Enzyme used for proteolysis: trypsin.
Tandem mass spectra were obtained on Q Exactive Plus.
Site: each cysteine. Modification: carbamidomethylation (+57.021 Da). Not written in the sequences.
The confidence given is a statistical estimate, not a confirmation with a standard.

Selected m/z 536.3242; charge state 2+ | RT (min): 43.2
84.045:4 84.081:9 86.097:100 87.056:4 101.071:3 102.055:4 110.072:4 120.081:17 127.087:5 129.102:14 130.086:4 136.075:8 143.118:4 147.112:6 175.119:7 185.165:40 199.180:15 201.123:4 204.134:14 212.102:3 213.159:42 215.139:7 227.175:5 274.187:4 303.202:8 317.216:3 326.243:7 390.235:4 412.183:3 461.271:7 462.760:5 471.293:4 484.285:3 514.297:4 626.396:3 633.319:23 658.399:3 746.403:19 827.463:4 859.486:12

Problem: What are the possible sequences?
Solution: VLIIGDASVGK
Confidence in the match: 99%

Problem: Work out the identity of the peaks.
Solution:
y1	147.112
y2	204.134
y3	303.202
y4	390.235
y5	461.271
y7	633.319
y8	746.403
y9	859.486
b2	213.159
b3	326.243
y1-H2O	129.102
y1-NH3	130.086
a2	185.165
internal LI-CO	199.180
internal LI	227.175
immonium K-NH3	84.081
immonium L/I	86.097